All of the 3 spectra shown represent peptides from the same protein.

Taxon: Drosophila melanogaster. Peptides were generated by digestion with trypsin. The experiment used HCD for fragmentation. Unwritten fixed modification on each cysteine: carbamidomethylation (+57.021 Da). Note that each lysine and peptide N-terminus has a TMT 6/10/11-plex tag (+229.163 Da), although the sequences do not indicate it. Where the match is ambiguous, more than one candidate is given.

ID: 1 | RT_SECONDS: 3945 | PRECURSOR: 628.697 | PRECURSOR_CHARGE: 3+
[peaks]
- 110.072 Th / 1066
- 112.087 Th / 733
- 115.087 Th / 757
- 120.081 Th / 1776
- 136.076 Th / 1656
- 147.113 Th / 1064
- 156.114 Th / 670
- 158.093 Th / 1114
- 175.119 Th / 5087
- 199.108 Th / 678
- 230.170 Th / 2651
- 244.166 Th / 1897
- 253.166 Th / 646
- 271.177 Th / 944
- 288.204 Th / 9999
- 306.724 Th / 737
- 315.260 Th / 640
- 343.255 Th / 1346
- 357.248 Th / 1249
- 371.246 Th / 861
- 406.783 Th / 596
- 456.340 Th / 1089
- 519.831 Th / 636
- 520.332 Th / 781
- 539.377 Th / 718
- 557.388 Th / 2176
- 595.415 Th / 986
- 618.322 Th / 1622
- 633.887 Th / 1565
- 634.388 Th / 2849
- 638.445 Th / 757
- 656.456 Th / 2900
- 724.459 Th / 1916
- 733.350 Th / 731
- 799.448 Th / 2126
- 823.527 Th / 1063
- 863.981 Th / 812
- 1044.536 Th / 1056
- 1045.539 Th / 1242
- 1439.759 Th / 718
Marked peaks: 175.119 = y1, 288.204 = y2, 618.322 = y5, 733.350 = y6, 1044.536 = y9, 343.255 = b1, 456.340 = b2, 306.724 = b3++, 371.246 = b4++, 519.831 = b7++, 633.887 = b9++, 158.093 = y1-NH3, 271.177 = y2-NH3, 595.415 = b3-NH3, 724.459 = b4-NH3, 823.527 = b5-NH3, 315.260 = a1, 199.108 = internal-PT, 112.087 = immonium R-NH3, 230.170 = intact tag, 520.332 = b7++ isotope, 1045.539 = y9 isotope
Best candidate: ILREVPTIDSQDIR
Posterior probability: 99%

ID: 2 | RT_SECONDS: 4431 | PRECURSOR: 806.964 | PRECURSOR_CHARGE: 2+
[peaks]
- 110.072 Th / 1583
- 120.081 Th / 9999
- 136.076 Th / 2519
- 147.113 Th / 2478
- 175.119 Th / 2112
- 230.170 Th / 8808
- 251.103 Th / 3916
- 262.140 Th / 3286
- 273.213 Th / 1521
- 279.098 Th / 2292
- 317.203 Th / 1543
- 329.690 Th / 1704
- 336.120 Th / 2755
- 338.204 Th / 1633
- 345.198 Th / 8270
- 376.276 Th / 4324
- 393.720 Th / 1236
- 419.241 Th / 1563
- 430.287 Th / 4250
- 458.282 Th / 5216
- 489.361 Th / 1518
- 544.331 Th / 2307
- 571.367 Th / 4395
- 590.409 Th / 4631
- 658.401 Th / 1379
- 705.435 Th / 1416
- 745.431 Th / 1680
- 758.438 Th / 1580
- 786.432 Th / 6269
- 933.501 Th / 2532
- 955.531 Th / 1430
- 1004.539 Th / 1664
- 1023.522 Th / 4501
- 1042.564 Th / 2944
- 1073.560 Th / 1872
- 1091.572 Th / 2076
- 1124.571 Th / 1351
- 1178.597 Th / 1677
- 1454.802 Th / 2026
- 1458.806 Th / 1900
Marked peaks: 376.276 = y1, 489.361 = y2, 590.409 = y3, 705.435 = y4, 955.531 = y6, 1042.564 = y7, 345.198 = b1, 458.282 = b2, 571.367 = b3, 658.401 = b4, 745.431 = b5, 1023.522 = b7, 1124.571 = b8, 317.203 = a1, 430.287 = a2, 251.103 = internal-SY, 279.098 = internal-YD, 136.076 = immonium Y, 230.170 = intact tag
Best candidate: DLLSSYDTLK
Posterior probability: 99%

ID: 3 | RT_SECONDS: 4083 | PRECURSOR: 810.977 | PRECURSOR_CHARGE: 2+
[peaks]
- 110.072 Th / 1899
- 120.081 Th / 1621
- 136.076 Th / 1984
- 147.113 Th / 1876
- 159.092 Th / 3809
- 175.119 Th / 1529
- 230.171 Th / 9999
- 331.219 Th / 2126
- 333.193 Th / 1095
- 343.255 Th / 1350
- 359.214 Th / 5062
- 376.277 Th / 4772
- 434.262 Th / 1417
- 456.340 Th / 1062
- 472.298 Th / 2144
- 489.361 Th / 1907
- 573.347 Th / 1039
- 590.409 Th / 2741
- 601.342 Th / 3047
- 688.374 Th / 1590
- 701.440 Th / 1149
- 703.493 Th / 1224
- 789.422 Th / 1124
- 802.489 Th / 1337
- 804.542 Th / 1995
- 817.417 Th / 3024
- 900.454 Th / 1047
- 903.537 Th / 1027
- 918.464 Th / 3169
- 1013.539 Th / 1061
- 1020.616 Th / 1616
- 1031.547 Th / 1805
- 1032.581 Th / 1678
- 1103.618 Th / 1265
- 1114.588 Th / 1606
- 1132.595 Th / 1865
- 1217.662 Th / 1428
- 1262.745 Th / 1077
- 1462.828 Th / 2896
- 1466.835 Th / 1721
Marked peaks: 376.277 = y1, 489.361 = y2, 590.409 = y3, 703.493 = y4, 804.542 = y5, 1020.616 = y7, 1262.745 = y9, 359.214 = b1, 472.298 = b2, 601.342 = b3, 688.374 = b4, 817.417 = b5, 918.464 = b6, 1031.547 = b7, 1132.595 = b8, 900.454 = b6-H2O, 1013.539 = b7-H2O, 1114.588 = b8-H2O, 331.219 = a1, 573.347 = a3, 789.422 = a5, 230.171 = intact tag
Best candidate: ELESETLTLK
Posterior probability: 99%

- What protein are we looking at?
  Transcription termination factor 5, mitochondrial (mTerf5, Q9VEB4).

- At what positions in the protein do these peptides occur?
  DLLSSYDTLK (87-96), ELESETLTLK (184-193), ILREVPTIDSQDIR (268-281).

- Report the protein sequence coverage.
  Coverage = 34/560 residues = 6%.